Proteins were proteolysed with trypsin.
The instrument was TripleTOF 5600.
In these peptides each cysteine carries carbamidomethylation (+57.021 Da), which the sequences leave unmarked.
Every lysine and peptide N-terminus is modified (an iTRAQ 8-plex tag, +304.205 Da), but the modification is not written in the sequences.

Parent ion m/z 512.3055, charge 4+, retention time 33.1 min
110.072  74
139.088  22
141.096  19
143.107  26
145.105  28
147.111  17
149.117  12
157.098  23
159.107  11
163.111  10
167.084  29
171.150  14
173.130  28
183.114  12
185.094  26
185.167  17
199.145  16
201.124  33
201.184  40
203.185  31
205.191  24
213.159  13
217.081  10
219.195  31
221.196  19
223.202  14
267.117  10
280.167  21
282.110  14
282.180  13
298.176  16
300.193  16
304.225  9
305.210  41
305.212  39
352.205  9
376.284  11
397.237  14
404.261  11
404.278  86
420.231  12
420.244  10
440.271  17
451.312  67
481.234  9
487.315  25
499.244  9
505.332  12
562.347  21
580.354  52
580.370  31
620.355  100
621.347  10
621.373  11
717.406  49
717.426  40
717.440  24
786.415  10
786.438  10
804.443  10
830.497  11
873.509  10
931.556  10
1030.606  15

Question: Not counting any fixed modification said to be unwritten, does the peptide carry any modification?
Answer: No, none.

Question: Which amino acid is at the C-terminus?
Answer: K (lysine).

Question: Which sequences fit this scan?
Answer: VTDPSLVVTLHEK 0.99

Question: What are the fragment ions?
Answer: y1 451.312, y2 580.354, y3 717.426, y4 830.497, y5 931.556, y6 1030.606, b1 404.278, b2 505.332, b3 620.355, b4 717.406, b5 804.443, y2-18 562.347, b2-18 487.315, b5-18 786.438, a1 376.284, internal-PSL-18 280.167, internal-SLV-18 282.180, internal-PSL 298.176, internal-SLV 300.193, Imm-H 110.072, intact tag 305.212

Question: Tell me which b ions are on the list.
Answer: b1, b2, b3, b4 and b5.

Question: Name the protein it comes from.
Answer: Platelet-derived growth factor receptor beta (PDGFRB, A0ABI7YSN9), residues 184 to 196.

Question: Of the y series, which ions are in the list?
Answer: y1, y2, y3, y4, y5 and y6.